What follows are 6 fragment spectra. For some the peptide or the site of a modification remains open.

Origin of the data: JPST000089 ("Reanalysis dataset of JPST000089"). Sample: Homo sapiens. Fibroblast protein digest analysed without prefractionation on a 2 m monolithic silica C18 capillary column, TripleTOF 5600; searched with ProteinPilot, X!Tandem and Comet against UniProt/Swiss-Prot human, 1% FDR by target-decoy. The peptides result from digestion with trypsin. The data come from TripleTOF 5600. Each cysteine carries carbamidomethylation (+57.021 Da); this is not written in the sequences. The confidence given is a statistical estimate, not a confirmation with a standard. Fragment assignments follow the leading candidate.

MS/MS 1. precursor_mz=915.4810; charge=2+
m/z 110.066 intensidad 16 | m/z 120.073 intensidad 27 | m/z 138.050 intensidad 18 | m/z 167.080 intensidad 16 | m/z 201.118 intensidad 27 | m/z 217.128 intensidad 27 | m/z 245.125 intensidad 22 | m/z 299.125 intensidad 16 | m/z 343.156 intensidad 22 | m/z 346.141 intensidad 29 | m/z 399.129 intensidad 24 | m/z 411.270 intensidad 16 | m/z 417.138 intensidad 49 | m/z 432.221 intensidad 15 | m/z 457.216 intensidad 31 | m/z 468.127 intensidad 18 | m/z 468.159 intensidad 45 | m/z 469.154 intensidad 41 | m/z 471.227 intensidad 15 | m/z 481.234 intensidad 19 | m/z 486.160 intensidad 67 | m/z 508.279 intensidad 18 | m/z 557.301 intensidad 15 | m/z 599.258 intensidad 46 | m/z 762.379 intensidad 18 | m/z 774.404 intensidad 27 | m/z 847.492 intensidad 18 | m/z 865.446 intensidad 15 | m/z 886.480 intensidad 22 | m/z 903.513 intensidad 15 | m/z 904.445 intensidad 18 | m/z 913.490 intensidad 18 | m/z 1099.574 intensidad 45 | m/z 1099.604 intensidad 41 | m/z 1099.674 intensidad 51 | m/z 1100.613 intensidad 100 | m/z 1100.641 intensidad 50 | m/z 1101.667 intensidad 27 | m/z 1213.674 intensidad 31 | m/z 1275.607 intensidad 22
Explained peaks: no ion series assigned
Call: unassigned

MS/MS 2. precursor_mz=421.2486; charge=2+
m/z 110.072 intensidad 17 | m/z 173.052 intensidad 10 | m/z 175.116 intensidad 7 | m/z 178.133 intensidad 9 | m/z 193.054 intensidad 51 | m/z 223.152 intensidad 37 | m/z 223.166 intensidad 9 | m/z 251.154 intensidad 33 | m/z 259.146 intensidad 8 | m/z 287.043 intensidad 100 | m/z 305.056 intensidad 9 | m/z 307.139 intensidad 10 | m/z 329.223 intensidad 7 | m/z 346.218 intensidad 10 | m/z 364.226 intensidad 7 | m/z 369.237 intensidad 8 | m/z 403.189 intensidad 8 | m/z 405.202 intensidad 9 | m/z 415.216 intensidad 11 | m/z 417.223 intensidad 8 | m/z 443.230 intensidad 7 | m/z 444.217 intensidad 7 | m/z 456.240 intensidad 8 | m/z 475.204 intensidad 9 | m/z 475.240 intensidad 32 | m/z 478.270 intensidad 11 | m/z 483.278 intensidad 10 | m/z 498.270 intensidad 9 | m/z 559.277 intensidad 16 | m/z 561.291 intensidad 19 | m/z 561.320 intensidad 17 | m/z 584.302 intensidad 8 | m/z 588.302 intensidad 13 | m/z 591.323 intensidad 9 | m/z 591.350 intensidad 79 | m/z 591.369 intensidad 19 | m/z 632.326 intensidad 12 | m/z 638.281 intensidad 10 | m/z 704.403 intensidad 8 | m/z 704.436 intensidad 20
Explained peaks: 175.116 is y1, 478.270 is y4, 591.350 is y5, 704.436 is y6, 251.154 is b2, 259.146 is y2-NH3, 346.218 is b3-H2O, 223.152 is a2, 110.072 is immonium H
Call: HIITTTR (0.65)

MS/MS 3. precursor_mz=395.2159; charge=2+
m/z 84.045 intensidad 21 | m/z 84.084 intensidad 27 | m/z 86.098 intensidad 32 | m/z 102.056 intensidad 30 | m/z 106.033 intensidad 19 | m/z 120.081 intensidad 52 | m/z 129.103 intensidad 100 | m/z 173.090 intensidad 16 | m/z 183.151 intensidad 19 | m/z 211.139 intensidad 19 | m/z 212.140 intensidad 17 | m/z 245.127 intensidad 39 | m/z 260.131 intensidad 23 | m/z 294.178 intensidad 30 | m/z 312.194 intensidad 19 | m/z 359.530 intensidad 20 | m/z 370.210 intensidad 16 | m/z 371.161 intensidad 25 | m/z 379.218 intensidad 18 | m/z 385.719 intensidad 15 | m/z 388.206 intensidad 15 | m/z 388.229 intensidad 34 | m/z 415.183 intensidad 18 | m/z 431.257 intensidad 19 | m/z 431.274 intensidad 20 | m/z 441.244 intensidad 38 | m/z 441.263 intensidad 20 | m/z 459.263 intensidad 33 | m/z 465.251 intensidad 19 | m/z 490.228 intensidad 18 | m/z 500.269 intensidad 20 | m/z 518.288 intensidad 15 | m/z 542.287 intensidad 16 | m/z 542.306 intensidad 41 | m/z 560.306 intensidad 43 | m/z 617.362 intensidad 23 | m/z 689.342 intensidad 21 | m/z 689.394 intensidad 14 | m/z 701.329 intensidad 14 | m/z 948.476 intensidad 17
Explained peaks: no ion series assigned
Call: unassigned

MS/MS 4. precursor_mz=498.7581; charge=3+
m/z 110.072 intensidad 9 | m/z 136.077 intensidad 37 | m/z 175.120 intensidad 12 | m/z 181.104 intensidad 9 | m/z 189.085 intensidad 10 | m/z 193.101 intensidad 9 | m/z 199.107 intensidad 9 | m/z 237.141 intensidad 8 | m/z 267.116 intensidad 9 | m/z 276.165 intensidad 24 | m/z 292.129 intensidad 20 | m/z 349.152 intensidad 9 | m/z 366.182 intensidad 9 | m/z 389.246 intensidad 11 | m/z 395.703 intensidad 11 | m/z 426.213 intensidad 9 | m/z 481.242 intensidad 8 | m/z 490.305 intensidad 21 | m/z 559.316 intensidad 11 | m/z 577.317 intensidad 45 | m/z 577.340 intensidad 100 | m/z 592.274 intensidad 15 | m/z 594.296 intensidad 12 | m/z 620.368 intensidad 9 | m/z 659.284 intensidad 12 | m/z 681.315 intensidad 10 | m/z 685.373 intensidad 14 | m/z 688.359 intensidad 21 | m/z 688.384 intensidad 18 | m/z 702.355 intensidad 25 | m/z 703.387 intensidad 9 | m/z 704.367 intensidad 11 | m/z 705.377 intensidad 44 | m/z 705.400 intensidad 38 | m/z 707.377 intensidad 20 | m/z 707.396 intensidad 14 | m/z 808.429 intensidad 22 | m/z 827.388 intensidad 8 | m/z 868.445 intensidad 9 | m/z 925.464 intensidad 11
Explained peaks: no ion series assigned
Call: none found

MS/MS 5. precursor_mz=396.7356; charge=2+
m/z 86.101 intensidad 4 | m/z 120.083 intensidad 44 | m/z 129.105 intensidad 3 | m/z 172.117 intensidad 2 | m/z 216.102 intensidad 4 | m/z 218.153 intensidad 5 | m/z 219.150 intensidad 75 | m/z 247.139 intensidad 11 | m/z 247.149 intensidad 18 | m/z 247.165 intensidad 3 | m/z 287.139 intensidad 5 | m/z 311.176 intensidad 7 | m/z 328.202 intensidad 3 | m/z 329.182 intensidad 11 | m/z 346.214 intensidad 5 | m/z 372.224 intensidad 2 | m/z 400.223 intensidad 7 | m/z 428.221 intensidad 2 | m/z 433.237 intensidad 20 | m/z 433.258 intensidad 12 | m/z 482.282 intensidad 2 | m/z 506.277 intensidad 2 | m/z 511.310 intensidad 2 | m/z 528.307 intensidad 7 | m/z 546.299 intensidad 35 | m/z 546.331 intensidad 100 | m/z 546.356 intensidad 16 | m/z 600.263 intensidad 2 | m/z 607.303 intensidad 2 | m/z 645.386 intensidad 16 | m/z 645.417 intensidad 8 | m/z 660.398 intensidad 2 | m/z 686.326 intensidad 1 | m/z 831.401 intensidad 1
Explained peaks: 218.153 is y2, 346.214 is y3, 433.237 is y4, 546.331 is y5, 247.149 is b2, 129.105 is y1-H2O, 328.202 is y3-H2O, 329.182 is y3-NH3, 219.150 is a2, 216.102 is internal SQ, 287.139 is internal SQA, 400.223 is internal LSQA, 120.083 is immonium F
Call: FVLSQAK (0.90)
Elemental formula: C37H61N9O10; Theoretical neutral mass: 791.4541 Da

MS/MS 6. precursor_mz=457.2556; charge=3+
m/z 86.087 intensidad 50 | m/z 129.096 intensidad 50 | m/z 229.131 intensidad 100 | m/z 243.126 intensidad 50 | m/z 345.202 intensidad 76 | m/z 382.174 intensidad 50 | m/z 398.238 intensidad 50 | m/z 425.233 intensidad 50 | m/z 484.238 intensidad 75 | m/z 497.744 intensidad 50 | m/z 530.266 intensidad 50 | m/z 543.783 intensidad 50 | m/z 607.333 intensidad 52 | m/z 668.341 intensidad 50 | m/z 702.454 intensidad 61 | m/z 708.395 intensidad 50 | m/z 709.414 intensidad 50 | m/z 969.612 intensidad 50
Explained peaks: no ion series assigned
Call: unassigned